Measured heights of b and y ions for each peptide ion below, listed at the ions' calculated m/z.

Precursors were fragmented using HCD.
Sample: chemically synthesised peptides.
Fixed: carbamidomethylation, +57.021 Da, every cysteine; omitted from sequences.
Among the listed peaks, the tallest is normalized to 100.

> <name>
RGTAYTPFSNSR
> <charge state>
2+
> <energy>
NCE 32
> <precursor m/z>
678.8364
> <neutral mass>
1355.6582
	(175.119, 66) [y1]
	(214.130, 2) [b2]
	(262.151, 10) [y2]
	(315.178, 10) [b3]
	(376.194, 3) [y3]
	(386.215, 13) [b4]
	(463.226, 8) [y4]
	(549.278, 22) [b5]
	(610.294, 22) [y5]
	(650.326, 100) [b6]
	(707.347, 65) [y6]
	(808.395, 24) [y7]
	(894.447, 37) [b8]
	(971.458, 23) [y8]
	(981.479, 49) [b9]
	(1042.495, 17) [y9]
	(1095.522, 18) [b10]
	(1143.543, 23) [y10]
	(1182.554, 19) [b11]
	(1200.564, 59) [y11]

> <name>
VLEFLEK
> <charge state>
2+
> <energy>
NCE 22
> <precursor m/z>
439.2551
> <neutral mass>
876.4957
	(147.113, 3) [y1]
	(213.160, 34) [b2]
	(276.155, 3) [y2]
	(333.179, 1) [y5^2]
	(342.202, 3) [b3]
	(389.239, 3) [y3]
	(389.721, 3) [y6^2]
	(489.271, 1) [b4]
	(536.308, 12) [y4]
	(602.355, 1) [b5]
	(665.350, 100) [y5]
	(731.397, 1) [b6]
	(778.435, 40) [y6]

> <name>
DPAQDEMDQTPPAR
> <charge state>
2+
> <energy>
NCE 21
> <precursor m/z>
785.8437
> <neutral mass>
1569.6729
	(175.119, 11) [y1]
	(213.087, 3) [b2]
	(284.124, 12) [b3]
	(343.209, 6) [y3]
	(412.183, 21) [b4]
	(440.262, 100) [y4]
	(527.210, 12) [b5]
	(541.309, 16) [y5]
	(644.285, 10) [y11^2]
	(656.252, 10) [b6]
	(669.368, 8) [y6]
	(679.804, 14) [y12^2]
	(728.330, 14) [y13^2]
	(784.395, 18) [y7]
	(787.293, 10) [b7]
	(902.320, 7) [b8]
	(915.435, 12) [y8]
	(1030.378, 13) [b9]
	(1044.478, 11) [y9]
	(1131.426, 58) [b10]
	(1159.505, 28) [y10]
	(1287.563, 11) [y11]
	(1396.568, 2) [b13]

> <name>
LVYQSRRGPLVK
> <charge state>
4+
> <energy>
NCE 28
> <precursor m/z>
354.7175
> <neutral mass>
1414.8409
	(147.113, 30) [y1]
	(213.160, 6) [b2]
	(246.181, 5) [y2]
	(347.549, 3) [y9^3]
	(353.202, 2) [b9^3]
	(390.896, 1) [b10^3]
	(401.903, 100) [y10^3]
	(434.926, 79) [y11^3]
	(456.791, 6) [y8^2]
	(480.772, 8) [b8^2]
	(520.820, 19) [y9^2]
	(529.299, 93) [b9^2]
	(602.352, 51) [y10^2]

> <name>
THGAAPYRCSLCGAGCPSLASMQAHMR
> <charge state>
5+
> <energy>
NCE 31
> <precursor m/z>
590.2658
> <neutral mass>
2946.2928
	(175.119, 28) [y1]
	(239.114, 44) [b2]
	(268.135, 2) [b6^2]
	(296.135, 9) [b3]
	(306.159, 10) [y2]
	(367.172, 13) [b4]
	(387.181, 4) [y6^2]
	(405.529, 3) [b11^3]
	(410.202, 43) [y11^3]
	(430.697, 11) [y7^2]
	(438.210, 20) [b5]
	(443.218, 14) [y3]
	(458.873, 2) [b12^3]
	(463.546, 6) [y12^3]
	(466.215, 20) [y8^2]
	(501.559, 3) [b14^3]
	(507.732, 2) [b9^2]
	(514.255, 21) [y4]
	(520.566, 6) [b15^3]
	(522.758, 18) [y9^2]
	(535.262, 3) [b6]
	(551.248, 36) [b10^2]
	(566.273, 25) [y10^2]
	(607.790, 24) [b11^2]
	(614.800, 100) [y11^2]
	(642.314, 24) [y5]
	(687.806, 13) [b12^2]
	(694.815, 3) [y12^2]
	(698.326, 13) [b7]
	(716.316, 53) [b13^2]
	(723.326, 7) [y13^2]
	(751.835, 26) [b14^2]
	(773.355, 13) [y6]
	(780.346, 28) [b15^2]
	(787.355, 6) [y15^2]
	(860.387, 33) [y7]
	(931.424, 28) [y8]
	(1044.508, 10) [y9]
	(1131.540, 8) [y10]
	(1228.593, 4) [y11]
	(1321.578, 5) [b25^2]

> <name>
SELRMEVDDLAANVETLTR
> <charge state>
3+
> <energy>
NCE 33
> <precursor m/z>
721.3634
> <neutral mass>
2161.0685
	(175.119, 26) [y1]
	(217.082, 9) [b2]
	(276.167, 11) [y2]
	(389.251, 4) [y3]
	(423.213, 3) [b7^2]
	(480.726, 4) [b8^2]
	(490.298, 31) [y4]
	(538.240, 30) [b9^2]
	(594.782, 20) [b10^2]
	(619.341, 75) [y5]
	(630.300, 10) [b11^2]
	(659.336, 3) [y12^2]
	(718.409, 36) [y6]
	(746.350, 22) [b6]
	(772.375, 11) [b14^2]
	(832.452, 60) [y7]
	(845.419, 10) [b7]
	(903.489, 62) [y8]
	(974.527, 34) [y9]
	(1075.472, 100) [b9]
	(1087.611, 7) [y10]
	(1188.557, 20) [b10]
	(1259.594, 15) [b11]